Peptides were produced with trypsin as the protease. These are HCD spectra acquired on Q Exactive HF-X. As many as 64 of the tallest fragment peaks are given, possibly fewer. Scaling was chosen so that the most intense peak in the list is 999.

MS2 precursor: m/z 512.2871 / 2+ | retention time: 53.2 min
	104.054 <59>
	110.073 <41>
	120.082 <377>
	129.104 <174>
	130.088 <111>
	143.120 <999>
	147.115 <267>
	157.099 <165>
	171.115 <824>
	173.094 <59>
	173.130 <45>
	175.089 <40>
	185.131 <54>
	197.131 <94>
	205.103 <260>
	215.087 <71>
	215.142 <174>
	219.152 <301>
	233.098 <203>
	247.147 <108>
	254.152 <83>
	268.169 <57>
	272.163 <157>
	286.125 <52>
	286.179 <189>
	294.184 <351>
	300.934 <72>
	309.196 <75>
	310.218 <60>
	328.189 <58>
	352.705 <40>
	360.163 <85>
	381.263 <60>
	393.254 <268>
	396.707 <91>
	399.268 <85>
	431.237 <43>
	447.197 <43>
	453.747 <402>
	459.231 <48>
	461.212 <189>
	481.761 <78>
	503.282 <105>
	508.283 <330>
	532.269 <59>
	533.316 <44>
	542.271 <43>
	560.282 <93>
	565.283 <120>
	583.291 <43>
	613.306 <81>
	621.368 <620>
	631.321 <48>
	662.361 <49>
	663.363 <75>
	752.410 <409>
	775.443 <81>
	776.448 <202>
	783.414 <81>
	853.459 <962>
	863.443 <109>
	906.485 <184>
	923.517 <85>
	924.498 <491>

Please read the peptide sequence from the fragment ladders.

Precursor record: m/z 512.2871 | charge 2+ | neutral mass 1022.560 Da.

y ions: C-terminus first, starting mass water plus a proton (19.018):
y1 147.115: +128.097 = K
y2 294.184: +147.069 = F
y3 393.254: +99.070 = V
y4 508.283: +115.029 = D
y5 621.368: +113.085 = L/I
y6 752.410: +131.042 = M
y7 853.459: +101.049 = T
y8 924.498: +71.039 = A
Final y -> MH+: 99.07 = V

b series, read from the N-terminus, beginning at a proton (1.007):
b2 171.115: +170.108 = perhaps A + V, or G + L/I (order unknown)
b3 272.163: +101.048 = T
b(n) 631.321: +359.158 = residues left unassigned
From the end of the b ladder to the whole peptide (MH+, less water): 374.24 = residues left unassigned

It matches VATMIDVFK, which is 1022.547 Da by calculation. Telling L from I takes more than these masses.

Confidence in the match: 99%
Peaks accounted for: imm(M) at 104.054, imm(F) at 120.082, y1-H2O at 129.104, y1-NH3 at 130.088, a2 at 143.120, y1 at 147.115, b2 at 171.115, internal-AT at 173.094, internal-TM-CO at 205.103, internal-TM-H2O at 215.087, internal-VF-CO at 219.152, internal-TM at 233.098, internal-VF at 247.147, b3-H2O at 254.152, b3 at 272.163, y2 at 294.184, internal-IDV at 328.189, internal-MID at 360.163, y3 at 393.254, y8-H2O^2 at 453.747, internal-MIDV at 459.231, internal-TMID at 461.212, p-H2O^2 at 503.282, y4 at 508.283, b6-H2O at 613.306, y5 at 621.368, b6 at 631.321, y6 at 752.410, y7 at 853.459, y8-H2O at 906.485, y8 at 924.498